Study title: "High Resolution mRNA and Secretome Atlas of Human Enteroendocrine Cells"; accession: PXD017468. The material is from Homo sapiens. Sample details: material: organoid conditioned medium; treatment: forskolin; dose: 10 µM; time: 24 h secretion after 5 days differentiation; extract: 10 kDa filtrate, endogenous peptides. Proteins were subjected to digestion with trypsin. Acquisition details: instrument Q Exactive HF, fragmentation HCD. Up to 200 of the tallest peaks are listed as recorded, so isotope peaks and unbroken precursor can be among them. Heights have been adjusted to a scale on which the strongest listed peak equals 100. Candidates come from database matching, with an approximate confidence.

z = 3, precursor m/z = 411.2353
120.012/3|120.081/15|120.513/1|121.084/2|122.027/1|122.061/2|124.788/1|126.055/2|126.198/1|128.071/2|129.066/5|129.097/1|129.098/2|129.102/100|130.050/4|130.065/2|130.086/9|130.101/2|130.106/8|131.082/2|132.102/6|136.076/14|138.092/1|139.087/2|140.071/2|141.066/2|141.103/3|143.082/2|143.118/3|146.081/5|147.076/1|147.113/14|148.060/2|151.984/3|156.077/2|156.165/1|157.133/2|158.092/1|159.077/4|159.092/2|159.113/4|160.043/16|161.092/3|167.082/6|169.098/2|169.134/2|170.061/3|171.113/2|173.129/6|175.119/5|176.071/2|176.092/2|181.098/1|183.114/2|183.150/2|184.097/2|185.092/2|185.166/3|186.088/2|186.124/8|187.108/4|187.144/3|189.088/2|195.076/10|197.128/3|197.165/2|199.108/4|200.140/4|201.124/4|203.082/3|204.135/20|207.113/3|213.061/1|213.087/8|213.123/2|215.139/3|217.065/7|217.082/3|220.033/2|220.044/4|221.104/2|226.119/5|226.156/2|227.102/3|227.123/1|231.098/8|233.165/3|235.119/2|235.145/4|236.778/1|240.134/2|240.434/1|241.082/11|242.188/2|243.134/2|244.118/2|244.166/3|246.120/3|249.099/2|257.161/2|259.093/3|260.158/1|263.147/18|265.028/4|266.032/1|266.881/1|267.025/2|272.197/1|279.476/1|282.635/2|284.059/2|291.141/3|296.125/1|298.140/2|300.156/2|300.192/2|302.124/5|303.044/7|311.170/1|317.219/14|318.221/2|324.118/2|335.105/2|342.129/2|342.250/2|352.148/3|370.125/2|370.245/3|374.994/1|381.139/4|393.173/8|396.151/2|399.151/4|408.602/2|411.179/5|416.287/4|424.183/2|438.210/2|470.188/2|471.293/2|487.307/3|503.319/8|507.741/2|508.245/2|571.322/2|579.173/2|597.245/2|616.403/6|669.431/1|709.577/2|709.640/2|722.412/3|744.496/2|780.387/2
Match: EETGAKISVLGK (confidence 99%)
Modified residues: none; Backbone bonds with an ion: 8 of 11; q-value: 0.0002; Protein: KH domain-containing, RNA-binding, signal transduction-associated protein 1 (KHDRBS1, Q07666); Protein's organism: Homo sapiens; Observed mass: 1230.684 Da; Termini: one end was not made by the enzyme; Order not shown by the fragments: T3-A5
Ion assignments: 129.102 = y1-H2O | 130.086 = y1-NH3 | 147.113 = y1 | 159.113 = y3^2+ | 186.124 = y2-H2O | 187.108 = y2-NH3 | 204.135 = y2 | 231.098 = a2 | 241.082 = b2-H2O | 257.161 = int(GAK) | 259.093 = b2 | 300.192 = y3-NH3 | 317.219 = y3 | 318.221 = y3 isotope | 342.129 = b3-H2O | 370.245 = int(GAKI) | 399.151 = b4-H2O | 416.287 = y4 | 470.188 = b5-H2O | 487.307 = y10^2+ | 503.319 = y5 | 616.403 = y6 | 744.496 = y7